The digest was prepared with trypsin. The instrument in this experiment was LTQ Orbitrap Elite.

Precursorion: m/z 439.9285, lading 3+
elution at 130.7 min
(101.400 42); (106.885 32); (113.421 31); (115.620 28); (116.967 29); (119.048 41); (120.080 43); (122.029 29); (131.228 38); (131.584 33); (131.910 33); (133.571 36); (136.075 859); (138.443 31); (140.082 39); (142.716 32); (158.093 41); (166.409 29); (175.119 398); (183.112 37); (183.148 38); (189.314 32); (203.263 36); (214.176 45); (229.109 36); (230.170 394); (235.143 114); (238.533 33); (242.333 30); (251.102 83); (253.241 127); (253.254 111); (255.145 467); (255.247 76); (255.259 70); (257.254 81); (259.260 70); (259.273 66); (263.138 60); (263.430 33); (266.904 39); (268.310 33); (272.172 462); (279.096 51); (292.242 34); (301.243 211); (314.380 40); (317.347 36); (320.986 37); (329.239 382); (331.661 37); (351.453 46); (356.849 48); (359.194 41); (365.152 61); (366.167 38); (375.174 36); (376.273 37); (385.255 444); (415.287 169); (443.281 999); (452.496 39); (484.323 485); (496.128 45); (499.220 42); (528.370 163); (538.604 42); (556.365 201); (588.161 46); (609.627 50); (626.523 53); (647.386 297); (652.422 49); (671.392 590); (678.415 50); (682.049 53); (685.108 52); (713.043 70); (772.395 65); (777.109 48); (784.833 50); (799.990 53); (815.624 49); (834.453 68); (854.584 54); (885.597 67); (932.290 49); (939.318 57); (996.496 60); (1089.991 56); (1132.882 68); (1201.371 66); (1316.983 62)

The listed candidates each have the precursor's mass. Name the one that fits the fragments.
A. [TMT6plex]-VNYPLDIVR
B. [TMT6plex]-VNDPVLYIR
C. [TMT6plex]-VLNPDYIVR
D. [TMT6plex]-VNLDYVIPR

Candidate D: [TMT6plex]-VNLDYVIPR.

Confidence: 99%
Identified fragments:
* 136.075 = imm. Y
* 158.093 = y1-NH3
* 175.119 = y1
* 230.170 = cleaved tag
* 235.143 = int(YV-CO)
* 251.102 = int(DY-CO)
* 255.145 = y2-NH3
* 263.138 = int(YV)
* 272.172 = y2
* 279.096 = int(DY)
* 301.243 = a1
* 329.239 = b1
* 385.255 = y3
* 415.287 = a2
* 443.281 = b2
* 484.323 = y4
* 528.370 = a3
* 556.365 = b3
* 647.386 = y5
* 671.392 = b4
* 834.453 = b5